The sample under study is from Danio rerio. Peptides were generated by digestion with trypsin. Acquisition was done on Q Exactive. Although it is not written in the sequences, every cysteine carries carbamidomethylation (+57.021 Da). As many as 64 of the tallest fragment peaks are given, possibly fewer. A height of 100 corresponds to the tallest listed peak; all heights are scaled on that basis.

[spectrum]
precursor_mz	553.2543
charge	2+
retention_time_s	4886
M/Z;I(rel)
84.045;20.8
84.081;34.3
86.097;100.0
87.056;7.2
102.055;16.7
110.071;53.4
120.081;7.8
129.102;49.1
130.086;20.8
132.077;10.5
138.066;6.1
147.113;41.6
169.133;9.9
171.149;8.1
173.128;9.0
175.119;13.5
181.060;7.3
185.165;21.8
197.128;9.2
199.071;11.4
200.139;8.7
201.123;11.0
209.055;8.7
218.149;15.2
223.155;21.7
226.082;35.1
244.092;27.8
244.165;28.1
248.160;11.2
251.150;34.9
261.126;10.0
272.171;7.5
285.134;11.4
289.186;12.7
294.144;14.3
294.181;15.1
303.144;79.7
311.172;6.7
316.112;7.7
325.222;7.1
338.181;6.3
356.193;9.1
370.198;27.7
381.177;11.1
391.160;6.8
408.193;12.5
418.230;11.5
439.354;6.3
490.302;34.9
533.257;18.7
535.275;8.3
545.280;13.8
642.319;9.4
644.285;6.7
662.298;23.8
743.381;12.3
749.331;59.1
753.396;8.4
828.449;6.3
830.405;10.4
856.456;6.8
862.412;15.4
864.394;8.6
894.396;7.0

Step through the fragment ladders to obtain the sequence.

Since the precursor at m/z 553.2543 has charge 2+, its neutral mass is 1104.494 Da.

y ladder from the C-terminus, baseline water + proton = 19.018:
y1 147.113: +128.095 = K
y2 218.149: +71.036 = A
y3 289.186: +71.037 = A
y4 418.230: +129.044 = E
y5 533.257: +115.027 = D
y6 662.298: +129.041 = E
y7 749.331: +87.033 = S
y8 862.412: +113.081 = L/I
Last y -> MH+ (whole peptide): 243.09 = a gap that could be D + Q, or E + N, or G + W

That gives <243.09>LSEDEAAK; these steps do not settle the rest. Each L may be isoleucine.

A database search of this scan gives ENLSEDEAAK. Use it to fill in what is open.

243.09 Da is EN, whose residues add up to 243.086.
The peptide's calculated mass is 1104.493 Da.

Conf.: very strong
Ions assigned:
84.045	imm E-H2O
84.081	imm K-NH3
86.097	imm L/I
87.056	imm N
102.055	a1
129.102	y1-H2O
130.086	y1-NH3
147.113	y1
200.139	y2-H2O
201.123	y2-NH3
218.149	y2
226.082	b2-H2O
244.092	b2
289.186	y3
316.112	internal DEA
418.230	y4
533.257	y5
644.285	y6-H2O
662.298	y6
749.331	y7
862.412	y8